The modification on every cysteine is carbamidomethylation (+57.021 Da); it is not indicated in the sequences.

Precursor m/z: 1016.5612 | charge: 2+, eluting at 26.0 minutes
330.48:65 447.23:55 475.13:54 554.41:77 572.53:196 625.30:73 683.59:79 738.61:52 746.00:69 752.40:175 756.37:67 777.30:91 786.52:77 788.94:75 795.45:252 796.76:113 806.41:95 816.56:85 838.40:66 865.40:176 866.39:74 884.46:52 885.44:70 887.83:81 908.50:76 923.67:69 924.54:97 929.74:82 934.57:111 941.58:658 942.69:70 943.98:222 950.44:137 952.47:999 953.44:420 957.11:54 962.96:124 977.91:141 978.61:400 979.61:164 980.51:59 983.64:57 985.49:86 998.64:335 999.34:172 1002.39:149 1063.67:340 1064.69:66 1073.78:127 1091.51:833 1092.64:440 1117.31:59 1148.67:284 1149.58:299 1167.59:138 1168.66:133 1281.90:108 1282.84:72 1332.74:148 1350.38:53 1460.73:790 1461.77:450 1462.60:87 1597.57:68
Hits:
1. YRDTSEIILGPSKPSQIK, probability 0.99
Modified residues: none
Calculated mass: 2031.1001 Da
Share of listed intensity explained: 50%
Bond coverage: 8 of 17
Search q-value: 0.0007
Source protein: Flagellum targeting protein kharon1 (Tb10.6k15.1500, Q38A80)
Precursor neutral mass: 2031.108 Da
Order taken from the database: Y1-E6, P11-S12, S15-K18
Fragment annotation:
mz,ion
475.13,y4+
572.53,y5+
884.46,y8+
941.58,y9+
1167.59,y11+
752.40,b6+
865.40,b7+
978.61,b8+
1091.51,b9+
1148.67,b10+
1332.74,b12+
1460.73,b13+
554.41,y5-H2O+
683.59,y6-NH3+
923.67,y9-H2O+
924.54,y9-NH3+
1073.78,b9-H2O+
950.44,a8+
866.39,b7+ isotope
942.69,y9+ isotope
979.61,b8+ isotope
1092.64,b9+ isotope
1461.77,b13+ isotope

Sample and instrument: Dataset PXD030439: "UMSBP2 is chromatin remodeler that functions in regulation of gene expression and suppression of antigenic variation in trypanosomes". Sample from Trypanosoma brucei. The study examines whether the Trypanosoma brucei zinc-finger protein UMSBP2 acts as a chromatin remodeler. Proteins binding UMSBP2 were captured from cell lysate on an affinity column carrying UMSBP2, eluted with high salt, separated by SDS-PAGE, and gel bands were identified by LC-MS/MS. Experimental condition: material: cell lysate; treatment: affinity pull-down with TbUMSBP2 bait; extract: high-salt eluate, SDS-PAGE gel band, tryptic digest. Peptides were produced with trypsin as the protease. Which instrument and fragmentation? LTQ Orbitrap and CID. Low-resolution MS/MS; allow 0.5 m/z on fragment masses.